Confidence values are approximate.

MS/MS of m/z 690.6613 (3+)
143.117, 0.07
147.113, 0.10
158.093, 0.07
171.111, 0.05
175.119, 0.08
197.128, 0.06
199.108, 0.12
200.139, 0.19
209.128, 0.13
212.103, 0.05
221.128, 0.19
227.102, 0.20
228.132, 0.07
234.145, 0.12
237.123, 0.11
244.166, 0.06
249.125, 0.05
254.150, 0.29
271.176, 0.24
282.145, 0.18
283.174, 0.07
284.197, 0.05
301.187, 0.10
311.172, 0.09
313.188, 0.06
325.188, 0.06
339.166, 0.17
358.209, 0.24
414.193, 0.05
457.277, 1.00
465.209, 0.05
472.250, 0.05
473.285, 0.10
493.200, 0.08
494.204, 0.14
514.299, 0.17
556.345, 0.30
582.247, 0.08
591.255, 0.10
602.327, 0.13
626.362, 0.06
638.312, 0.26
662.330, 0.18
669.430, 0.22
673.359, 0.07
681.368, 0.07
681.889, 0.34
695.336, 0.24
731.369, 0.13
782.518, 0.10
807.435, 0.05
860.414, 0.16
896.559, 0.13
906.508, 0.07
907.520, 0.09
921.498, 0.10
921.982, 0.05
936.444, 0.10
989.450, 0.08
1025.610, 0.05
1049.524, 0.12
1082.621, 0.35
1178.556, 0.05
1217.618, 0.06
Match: TFNIKNDFTEEEEAQVR 90%
Modified residues: none; Molecular formula: C89H136N24O33; Calculated monoisotopic mass: 2068.9702 Da; Share of listed intensity explained: 11%; Cleavages seen: 7 of 16; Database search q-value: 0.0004; Source protein: S-phase kinase-associated protein 1 (SKP1, P63208); Organism: Homo sapiens
Annotated peaks:
143.117, 0.07 [unknown]
147.113, 0.10 [unknown]
158.093, 0.07 [y(1)-NH3]
171.111, 0.05 [unknown]
175.119, 0.08 [y(1)]
197.128, 0.06 [unknown]
199.108, 0.12 [unknown]
200.139, 0.19 [unknown]
209.128, 0.13 [unknown]
212.103, 0.05 [unknown]
221.128, 0.19 [a(2)]
227.102, 0.20 [unknown]
228.132, 0.07 [unknown]
234.145, 0.12 [unknown]
237.123, 0.11 [unknown]
244.166, 0.06 [unknown]
249.125, 0.05 [b(2)]
254.150, 0.29 [unknown]
271.176, 0.24 [unknown]
282.145, 0.18 [unknown]
283.174, 0.07 [unknown]
284.197, 0.05 [unknown]
301.187, 0.10 [unknown]
311.172, 0.09 [unknown]
313.188, 0.06 [unknown]
325.188, 0.06 [unknown]
339.166, 0.17 [unknown]
358.209, 0.24 [unknown]
414.193, 0.05 [unknown]
457.277, 1.00 [unknown]
465.209, 0.05 [unknown]
472.250, 0.05 [unknown]
473.285, 0.10 [y(4)]
493.200, 0.08 [unknown]
494.204, 0.14 [unknown]
514.299, 0.17 [unknown]
556.345, 0.30 [unknown]
582.247, 0.08 [unknown]
591.255, 0.10 [unknown]
602.327, 0.13 [y(5)]
626.362, 0.06 [unknown]
638.312, 0.26 [unknown]
662.330, 0.18 [unknown]
669.430, 0.22 [unknown]
673.359, 0.07 [unknown]
681.368, 0.07 [unknown]
681.889, 0.34 [unknown]
695.336, 0.24 [unknown]
731.369, 0.13 [y(6)]
782.518, 0.10 [unknown]
807.435, 0.05 [unknown]
860.414, 0.16 [y(7)]
896.559, 0.13 [unknown]
906.508, 0.07 [unknown]
907.520, 0.09 [unknown]
921.498, 0.10 [unknown]
921.982, 0.05 [unknown]
936.444, 0.10 [unknown]
989.450, 0.08 [y(8)]
1025.610, 0.05 [unknown]
1049.524, 0.12 [unknown]
1082.621, 0.35 [unknown]
1178.556, 0.05 [unknown]
1217.618, 0.06 [unknown]

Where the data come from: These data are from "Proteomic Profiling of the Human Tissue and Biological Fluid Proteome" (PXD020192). Species: Homo sapiens. Conditions of this sample: material: medulla oblongata; clinical group: normal. Peptides were generated by digestion with trypsin. The spectra come from Q Exactive HF, and fragmentation was by HCD.